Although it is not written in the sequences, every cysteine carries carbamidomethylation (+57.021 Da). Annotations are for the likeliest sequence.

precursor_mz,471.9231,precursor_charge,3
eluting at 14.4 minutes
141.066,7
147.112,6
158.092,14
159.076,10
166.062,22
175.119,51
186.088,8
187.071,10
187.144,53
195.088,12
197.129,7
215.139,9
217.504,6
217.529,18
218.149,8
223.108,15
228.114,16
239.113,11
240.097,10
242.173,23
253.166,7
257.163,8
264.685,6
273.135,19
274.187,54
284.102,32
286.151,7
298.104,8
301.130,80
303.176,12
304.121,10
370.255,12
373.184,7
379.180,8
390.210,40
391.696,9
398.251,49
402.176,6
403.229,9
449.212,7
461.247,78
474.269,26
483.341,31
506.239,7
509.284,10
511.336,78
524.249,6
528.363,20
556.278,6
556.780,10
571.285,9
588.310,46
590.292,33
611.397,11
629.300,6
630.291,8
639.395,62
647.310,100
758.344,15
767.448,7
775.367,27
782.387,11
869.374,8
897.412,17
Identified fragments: 141.066 = internal-AS-H2O; 158.092 = y1-NH3; 159.076 = internal-AS; 175.119 = y1; 186.088 = internal-QG; 187.071 = internal-GE; 253.166 = b2-NH3; 286.151 = y2-NH3; 303.176 = y2; 370.255 = a4; 373.184 = y3-NH3; 379.180 = y7-H2O++; 390.210 = y3; 398.251 = b4; 461.247 = y4; 483.341 = a5; 511.336 = b5; 590.292 = y5; 611.397 = a6; 629.300 = y6-H2O; 630.291 = y6-NH3; 639.395 = b6; 647.310 = y6; 758.344 = y7-NH3; 767.448 = b7; 775.367 = y7
What it could be:
* LRGALQQGEASQR - 99%
Formula: C57H100N22O20; Matched intensity: 52%; Backbone bonds with an ion: 9 of 12; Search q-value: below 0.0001; Protein match: Pre-B-cell leukemia transcription factor-interacting protein 1 (PBXIP1, A6QLY7); Residues: 316-328; Residues whose order the peaks leave open: L1-A4

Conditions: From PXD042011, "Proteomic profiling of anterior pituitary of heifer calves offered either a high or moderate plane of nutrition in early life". Biological source: Bos taurus. Recorded for this sample: material: anterior pituitary; time: 21 weeks of age. Protease for the digest: trypsin. Data were collected with HCD fragmentation on Q Exactive HF.